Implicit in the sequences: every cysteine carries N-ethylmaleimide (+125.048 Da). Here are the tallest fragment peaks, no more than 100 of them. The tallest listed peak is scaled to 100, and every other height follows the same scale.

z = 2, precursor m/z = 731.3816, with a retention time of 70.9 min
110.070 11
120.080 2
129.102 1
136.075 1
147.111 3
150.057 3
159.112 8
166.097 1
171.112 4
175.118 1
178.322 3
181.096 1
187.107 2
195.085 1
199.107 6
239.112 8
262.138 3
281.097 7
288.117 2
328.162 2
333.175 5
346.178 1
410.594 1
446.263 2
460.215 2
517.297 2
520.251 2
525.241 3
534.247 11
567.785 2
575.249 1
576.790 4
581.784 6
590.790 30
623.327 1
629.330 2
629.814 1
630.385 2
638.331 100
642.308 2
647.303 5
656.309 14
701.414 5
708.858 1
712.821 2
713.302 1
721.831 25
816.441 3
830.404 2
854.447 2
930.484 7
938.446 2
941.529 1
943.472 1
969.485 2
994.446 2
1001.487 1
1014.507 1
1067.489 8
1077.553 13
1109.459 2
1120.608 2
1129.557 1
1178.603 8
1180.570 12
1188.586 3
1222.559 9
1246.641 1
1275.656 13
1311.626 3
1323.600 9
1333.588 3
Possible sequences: {"SVPTFNDALAIADK": "near certain"}
Modified residues: none
Molecular formula: C65H104N16O22
Bond coverage: 12 of 13
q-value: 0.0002
Order not shown by the fragments: S1-V2
Ions assigned: 120.080 -> imm F | 129.102 -> y1-H2O | 147.111 -> y1 | 159.112 -> a2 | 171.112 -> internal PT-CO | 181.096 -> internal PT-H2O | 187.107 -> b2 | 199.107 -> internal PT | 262.138 -> y2 | 333.175 -> y3 | 446.263 -> y4 | 460.215 -> internal PTFN | 517.297 -> y5 | 629.330 -> y12-H2O++ | 629.814 -> y12-NH3++ | 630.385 -> y6 | 638.331 -> y12++ | 701.414 -> y7 | 816.441 -> y8 | 930.484 -> y9 | 1077.553 -> y10 | 1178.603 -> y11 | 1275.656 -> y12

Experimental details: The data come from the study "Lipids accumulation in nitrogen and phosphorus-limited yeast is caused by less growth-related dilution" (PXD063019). The study covers Yarrowia lipolytica and Rhodotorula toruloides. Experimental condition: strain: IFO0880; material: cells; method: label-free data-dependent acquisition, Orbitrap Fusion Lumos. The proteins were cleaved with trypsin. Fragmentation | HCD.